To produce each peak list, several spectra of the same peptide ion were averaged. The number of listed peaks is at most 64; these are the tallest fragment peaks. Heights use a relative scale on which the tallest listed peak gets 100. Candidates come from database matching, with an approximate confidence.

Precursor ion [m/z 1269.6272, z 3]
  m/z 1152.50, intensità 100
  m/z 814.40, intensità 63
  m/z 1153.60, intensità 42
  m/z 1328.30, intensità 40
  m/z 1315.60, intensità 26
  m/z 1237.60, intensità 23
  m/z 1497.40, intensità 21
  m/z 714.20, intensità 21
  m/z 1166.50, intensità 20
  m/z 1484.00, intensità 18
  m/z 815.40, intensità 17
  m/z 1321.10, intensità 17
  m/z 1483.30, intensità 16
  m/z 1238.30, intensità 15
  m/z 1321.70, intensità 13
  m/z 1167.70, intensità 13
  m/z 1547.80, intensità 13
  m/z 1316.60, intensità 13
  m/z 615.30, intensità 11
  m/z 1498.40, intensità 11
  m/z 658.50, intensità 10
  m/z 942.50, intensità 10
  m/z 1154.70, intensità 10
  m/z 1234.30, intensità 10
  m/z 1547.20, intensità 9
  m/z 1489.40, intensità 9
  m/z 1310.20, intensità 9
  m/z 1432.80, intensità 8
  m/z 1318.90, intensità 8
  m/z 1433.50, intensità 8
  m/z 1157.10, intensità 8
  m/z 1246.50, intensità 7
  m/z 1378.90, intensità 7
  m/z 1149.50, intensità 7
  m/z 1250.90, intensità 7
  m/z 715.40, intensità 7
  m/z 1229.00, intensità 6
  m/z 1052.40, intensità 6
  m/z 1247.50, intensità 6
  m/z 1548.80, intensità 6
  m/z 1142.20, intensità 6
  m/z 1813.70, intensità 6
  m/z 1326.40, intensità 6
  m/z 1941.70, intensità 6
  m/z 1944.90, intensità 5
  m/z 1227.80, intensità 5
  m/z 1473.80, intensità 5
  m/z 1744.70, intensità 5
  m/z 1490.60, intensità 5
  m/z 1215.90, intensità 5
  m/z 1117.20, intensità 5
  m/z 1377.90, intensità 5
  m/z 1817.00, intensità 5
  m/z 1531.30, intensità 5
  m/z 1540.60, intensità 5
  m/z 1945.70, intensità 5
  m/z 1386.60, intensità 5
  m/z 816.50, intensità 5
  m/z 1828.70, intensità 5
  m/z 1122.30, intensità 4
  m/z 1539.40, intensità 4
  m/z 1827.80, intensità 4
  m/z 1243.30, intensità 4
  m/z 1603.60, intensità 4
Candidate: Q[Gln->pyro-Glu]VYQIVKPLNPNFC[Carbamidomethyl]FLQC[Carbamidomethyl]TSAYPLQPEDANLR, probability 0.99
Formula: C172H260N44O50S2 | Calculated monoisotopic mass: 3805.8596 Da | Share of listed intensity explained: 65% | Bond coverage: 15 of 31
Ions assigned: y10 (1152.50) | y7 (814.40) | y10 13C (1153.60) | b22 2+ (1328.30) | y11 (1315.60) | b21-H2O 2+ (1237.60) | b25 2+ (1497.40) | b6 (714.20) | b10 (1166.50) | y7 13C (815.40) | y22 2+ (1321.10) | y25 2+ (1483.30) | y11 13C (1316.60) | b5 (615.30) | y11 2+ (658.50) | y8 (942.50) | y26 2+ (1547.20) | b24 2+ (1433.50) | b10-NH3 (1149.50) | b9 (1052.40) | y19 2+ (1142.20) | b16 (1944.90) | y13 (1473.80) | b18 2+ (1117.20) | b31 2+ (1817.00) | y12 (1386.60)

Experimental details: Biological source: Rattus norvegicus. Fragmented using CID. Fragment m/z values are accurate only to about 0.5.